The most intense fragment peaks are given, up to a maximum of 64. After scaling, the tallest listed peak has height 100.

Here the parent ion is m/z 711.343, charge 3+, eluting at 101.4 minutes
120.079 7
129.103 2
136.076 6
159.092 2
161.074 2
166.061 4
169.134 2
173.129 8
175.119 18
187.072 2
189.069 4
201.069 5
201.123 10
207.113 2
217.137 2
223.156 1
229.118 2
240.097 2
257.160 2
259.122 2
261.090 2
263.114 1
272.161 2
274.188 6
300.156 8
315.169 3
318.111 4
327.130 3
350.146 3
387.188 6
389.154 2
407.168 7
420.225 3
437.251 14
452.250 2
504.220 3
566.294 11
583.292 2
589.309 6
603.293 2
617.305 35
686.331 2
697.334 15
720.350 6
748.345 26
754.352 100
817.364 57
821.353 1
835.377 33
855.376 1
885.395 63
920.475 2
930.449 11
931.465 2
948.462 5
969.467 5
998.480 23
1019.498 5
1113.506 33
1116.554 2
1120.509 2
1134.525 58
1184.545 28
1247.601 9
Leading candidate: (fo)-HPSGPLMSIADLMGMEYVR
Conf.: more likely than not
Alternative assignments: none
Fragment matches:
- imm Y, 136.076
- internal MG-CO, 161.074
- b1+, 166.061
- internal SI-CO, 173.129
- y1+, 175.119
- internal AD, 187.072
- internal MG, 189.069
- internal SI, 201.123
- internal DL, 229.118
- y2-NH3+, 257.160
- internal ME, 261.090
- b2+, 263.114
- internal SIA, 272.161
- y2+, 274.188
- internal IAD, 300.156
- internal GME, 318.111
- b3+, 350.146
- internal SIAD, 387.188
- b4-H2O+, 389.154
- b4+, 407.168
- y3-NH3+, 420.225
- y3+, 437.251
- internal PSGPL, 452.250
- b5+, 504.220
- y4+, 566.294
- internal PSGPLM, 583.292
- a6+, 589.309
- b6+, 617.305
- y5+, 697.334
- a7+, 720.350
- b7+, 748.345
- y6+, 754.352
- b8-H2O+, 817.364
- b8+, 835.377
- y7+, 885.395
- b9-H2O+, 930.449
- b9+, 948.462
- y8+, 998.480
- b10+, 1019.498
- y9+, 1113.506
- b11+, 1134.525
- y10+, 1184.545
- b12+, 1247.601

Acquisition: The biological material was derived from Candidatus Methylomirabilis lanthanidiphila. Conditions of this sample: material: enriched S-layer patches from bioreactor enrichment culture; medium: nitrite mineral medium with methane; extract: S-layer enrichment (SDS boiling, ultracentrifugation). Protein digestion was performed with trypsin. Instrument: Q Exactive.